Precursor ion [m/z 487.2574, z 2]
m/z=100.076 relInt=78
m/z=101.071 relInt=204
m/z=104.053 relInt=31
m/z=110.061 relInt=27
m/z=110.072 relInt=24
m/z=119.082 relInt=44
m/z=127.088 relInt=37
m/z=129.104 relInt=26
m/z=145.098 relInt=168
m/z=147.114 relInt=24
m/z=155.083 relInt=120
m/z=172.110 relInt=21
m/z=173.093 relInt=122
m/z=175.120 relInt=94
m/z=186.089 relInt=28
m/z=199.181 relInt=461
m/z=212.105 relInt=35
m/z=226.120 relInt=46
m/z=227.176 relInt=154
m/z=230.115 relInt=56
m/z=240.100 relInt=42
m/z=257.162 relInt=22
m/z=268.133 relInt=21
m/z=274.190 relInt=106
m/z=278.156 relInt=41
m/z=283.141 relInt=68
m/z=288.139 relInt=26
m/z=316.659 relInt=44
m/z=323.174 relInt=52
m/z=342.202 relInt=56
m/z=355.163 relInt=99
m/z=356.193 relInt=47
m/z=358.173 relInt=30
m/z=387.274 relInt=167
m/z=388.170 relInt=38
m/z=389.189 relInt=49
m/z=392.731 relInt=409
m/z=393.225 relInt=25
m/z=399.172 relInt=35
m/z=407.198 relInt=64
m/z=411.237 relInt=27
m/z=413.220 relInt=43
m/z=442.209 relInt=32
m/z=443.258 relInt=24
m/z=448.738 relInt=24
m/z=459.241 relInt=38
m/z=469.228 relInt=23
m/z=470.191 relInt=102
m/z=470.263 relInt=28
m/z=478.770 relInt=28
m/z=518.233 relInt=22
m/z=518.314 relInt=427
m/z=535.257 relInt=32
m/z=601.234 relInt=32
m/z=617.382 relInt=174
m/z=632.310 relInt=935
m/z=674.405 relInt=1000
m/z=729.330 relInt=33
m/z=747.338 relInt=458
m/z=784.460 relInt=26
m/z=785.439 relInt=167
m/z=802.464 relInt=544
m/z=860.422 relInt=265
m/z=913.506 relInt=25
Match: ILDPQEMK 0.99
Chemical formula: C42H72N10O14S
Bonds covered: 7 of 7
Protein match: Adenylyl-sulfate reductase subunit beta (aprB, A0A4P6HNY9)
Position in protein: 31-38
Observed mass: 972.500 Da
Order not shown by the fragments: none
Marked peaks:
147.11	y(1)
278.16	y(2)
407.20	y(3)
535.26	y(4)
268.13	y(4)++
632.31	y(5)
316.66	y(5)++
747.34	y(6)
860.42	y(7)
227.18	b(2)
342.20	b(3)
129.10	y(1)-H2O
389.19	y(3)-H2O
518.23	y(4)-NH3
729.33	y(6)-H2O
199.18	a(2)
355.16	internal-PQE
470.19	internal-DPQE
101.07	Imm-Q
104.05	Imm-M

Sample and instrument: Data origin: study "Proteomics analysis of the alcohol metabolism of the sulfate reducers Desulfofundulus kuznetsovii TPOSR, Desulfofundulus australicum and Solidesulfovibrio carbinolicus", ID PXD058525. Sample details: material: cells; genotype: wild type; treatment: electron donor: methanol; dose: 20 mM; medium: sulfate basal medium with cobalt and vitamin B12; time: mid-exponential phase. Digestion was done with trypsin. The instrument in this experiment was Orbitrap Exploris 480; ions were fragmented by HCD.